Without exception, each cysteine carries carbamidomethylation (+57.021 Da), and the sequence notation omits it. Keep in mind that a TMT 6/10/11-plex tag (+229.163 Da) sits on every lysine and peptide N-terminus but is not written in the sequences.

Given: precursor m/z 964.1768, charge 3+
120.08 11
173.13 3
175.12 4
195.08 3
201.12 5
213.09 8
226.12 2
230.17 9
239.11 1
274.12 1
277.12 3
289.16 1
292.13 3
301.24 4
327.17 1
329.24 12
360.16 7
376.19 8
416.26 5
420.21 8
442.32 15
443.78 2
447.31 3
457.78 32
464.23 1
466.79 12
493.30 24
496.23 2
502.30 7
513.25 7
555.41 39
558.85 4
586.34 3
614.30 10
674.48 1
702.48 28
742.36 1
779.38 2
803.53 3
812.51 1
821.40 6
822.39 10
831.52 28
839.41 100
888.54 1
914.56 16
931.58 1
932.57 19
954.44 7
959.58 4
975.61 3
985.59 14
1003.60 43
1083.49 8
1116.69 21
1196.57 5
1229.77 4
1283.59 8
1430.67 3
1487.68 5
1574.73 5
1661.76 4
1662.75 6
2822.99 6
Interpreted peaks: 839.41 is y7, 1003.60 is b7, 555.41 is b3, 831.52 is b5, 702.48 is b4, 1116.69 is b8, 932.57 is b6, 914.56 is b6-H2O, 442.32 is b2, 985.59 is b7-H2O, 329.24 is b1, 120.08 is Imm-F, 822.39 is y7-NH3, 614.30 is y5, 230.17 is cleaved tag, 420.21 is y7 2+, 213.09 is int. DP, 1283.59 is y11, 1083.49 is y9, 376.19 is y3, 954.44 is y8, 513.25 is y4, 1662.75 is y15 isotope, 821.40 is y7-H2O, 1196.57 is y10, 1574.73 is y14, 201.12 is int. LS, 1487.68 is y13, 1661.76 is y15, 175.12 is y1, 301.24 is a1, 1229.77 is b9, 1430.67 is y12, 173.13 is int. LS-CO, 292.13 is int. SGF, 975.61 is a7, 277.12 is int. FE, 803.53 is a5, 779.38 is y21 3+, 226.12 is int. PQ, 496.23 is y4-NH3, 274.12 is int. SGF-H2O, 464.23 is int. PQTH, 327.17 is int. PQT, 289.16 is y2, 674.48 is a4, 239.11 is int. TH, 742.36 is y6
Best hit: VLLFETALLSSGFSLEDPQTHSNR - confident
PTMs: only the fixed ones; Chemical formula: C126[13C]4H205N32[15N]O41; Theoretical neutral mass: 2889.5075 Da; Intensity explained: 82%; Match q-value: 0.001; Source protein: Heat shock protein HSP 90-beta (HSP90AB1, P08238); Residues: 656-679; Residues whose order the peaks leave open: none

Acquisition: In terms of species, the sample is from Homo sapiens. Conditions of this sample: material: lung tissue; clinical group: never-smoker lung adenocarcinoma without EGFR or ALK alteration; extract: tryptic peptides, high-pH reversed-phase fraction, global proteome; fraction: 23. Proteolysis: trypsin. Instrument = Q Exactive; fragmentation = HCD.